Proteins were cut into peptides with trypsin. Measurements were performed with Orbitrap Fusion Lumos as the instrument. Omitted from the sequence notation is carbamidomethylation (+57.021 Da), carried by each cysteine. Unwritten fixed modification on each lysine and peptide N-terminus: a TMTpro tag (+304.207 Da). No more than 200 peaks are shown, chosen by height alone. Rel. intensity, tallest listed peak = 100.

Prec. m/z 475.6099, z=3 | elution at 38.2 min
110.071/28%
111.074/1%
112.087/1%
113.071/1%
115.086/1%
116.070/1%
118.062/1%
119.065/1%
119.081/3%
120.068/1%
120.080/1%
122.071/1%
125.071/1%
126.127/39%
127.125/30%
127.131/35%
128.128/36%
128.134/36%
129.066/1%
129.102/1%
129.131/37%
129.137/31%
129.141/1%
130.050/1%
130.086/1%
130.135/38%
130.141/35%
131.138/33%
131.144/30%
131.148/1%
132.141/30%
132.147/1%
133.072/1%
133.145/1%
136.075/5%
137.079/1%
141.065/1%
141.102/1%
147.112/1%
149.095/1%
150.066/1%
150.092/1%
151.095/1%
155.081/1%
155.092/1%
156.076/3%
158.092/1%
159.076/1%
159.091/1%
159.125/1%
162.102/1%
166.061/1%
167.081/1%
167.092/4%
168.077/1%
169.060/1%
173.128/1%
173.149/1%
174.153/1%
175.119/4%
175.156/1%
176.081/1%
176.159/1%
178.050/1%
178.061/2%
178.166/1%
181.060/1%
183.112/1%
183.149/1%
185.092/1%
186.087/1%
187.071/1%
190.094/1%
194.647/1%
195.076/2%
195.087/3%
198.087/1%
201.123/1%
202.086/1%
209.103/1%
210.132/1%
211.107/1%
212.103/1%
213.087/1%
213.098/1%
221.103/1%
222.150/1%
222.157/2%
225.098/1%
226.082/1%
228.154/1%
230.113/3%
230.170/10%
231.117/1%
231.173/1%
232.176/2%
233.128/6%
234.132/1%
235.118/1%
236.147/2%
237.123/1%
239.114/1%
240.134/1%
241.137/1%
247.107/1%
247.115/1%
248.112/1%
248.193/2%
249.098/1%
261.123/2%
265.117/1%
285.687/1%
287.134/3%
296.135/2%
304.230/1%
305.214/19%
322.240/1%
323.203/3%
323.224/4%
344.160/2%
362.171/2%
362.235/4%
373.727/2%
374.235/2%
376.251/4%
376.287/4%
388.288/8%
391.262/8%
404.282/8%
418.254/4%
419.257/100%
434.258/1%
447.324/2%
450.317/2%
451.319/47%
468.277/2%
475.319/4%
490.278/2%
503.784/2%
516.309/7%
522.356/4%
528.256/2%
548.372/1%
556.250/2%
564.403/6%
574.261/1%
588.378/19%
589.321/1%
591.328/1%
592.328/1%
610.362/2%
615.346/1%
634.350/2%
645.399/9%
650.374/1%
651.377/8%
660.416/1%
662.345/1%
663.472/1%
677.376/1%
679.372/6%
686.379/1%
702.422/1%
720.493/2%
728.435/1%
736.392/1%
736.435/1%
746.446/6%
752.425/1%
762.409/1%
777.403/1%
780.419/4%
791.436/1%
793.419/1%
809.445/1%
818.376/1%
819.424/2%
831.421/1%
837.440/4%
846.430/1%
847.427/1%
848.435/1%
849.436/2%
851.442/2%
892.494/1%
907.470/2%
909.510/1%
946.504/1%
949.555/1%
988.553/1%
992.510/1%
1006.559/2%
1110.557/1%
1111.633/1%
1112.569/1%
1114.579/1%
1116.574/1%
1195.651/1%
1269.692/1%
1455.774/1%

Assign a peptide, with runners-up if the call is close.
NPYTGHK
Estimated confidence: firm, 99%

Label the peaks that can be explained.
419.257 → b1
451.319 → y1
126.127 → reporter ion
130.135 → reporter ion
129.131 → reporter ion
128.128 → reporter ion
128.134 → reporter ion
130.141 → reporter ion
127.131 → reporter ion
131.138 → reporter ion
129.137 → reporter ion
131.144 → reporter ion
132.141 → reporter ion
127.125 → reporter ion
110.071 → imm(H)
588.378 → y2
305.214 → whole tag
645.399 → y3
651.377 → a3
391.262 → a1
516.309 → b2
746.446 → y4
233.128 → int PY-CO
679.372 → b3
136.075 → imm(Y)
167.092 → int GH-CO
837.440 → b5
780.419 → b4
195.087 → int GH
323.203 → y3^2
373.727 → y4^2
344.160 → int PYT-H2O
503.784 → y6^2
819.424 → b5-H2O
261.123 → int PY
556.250 → int PYTGH
362.171 → int PYT
1006.559 → y6
296.135 → int TGH
265.117 → int YT
159.076 → int TG
141.065 → int TG-H2O
132.147 → reporter ion
111.074 → imm(H)+i
752.425 → a4
762.409 → b4-H2O
728.435 → y4-H2O
237.123 → int YT-CO
129.141 → reporter ion
133.145 → reporter ion
247.107 → int YT-H2O
131.148 → reporter ion
909.510 → y5
662.345 → b3-NH3
234.132 → int PY-CO+i
809.445 → a5
137.079 → imm(Y)+i
988.553 → y6-H2O

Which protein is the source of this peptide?
Mitogen-activated protein kinase kinase kinase kinase 3 (Map4k3, Q99JP0), residues 680 to 686; number of other genes with the same peptide: 1.

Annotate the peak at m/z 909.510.
m/z 909.510 is labelled y5, which refers to the last 5 residues (YTGHK), charge 1+.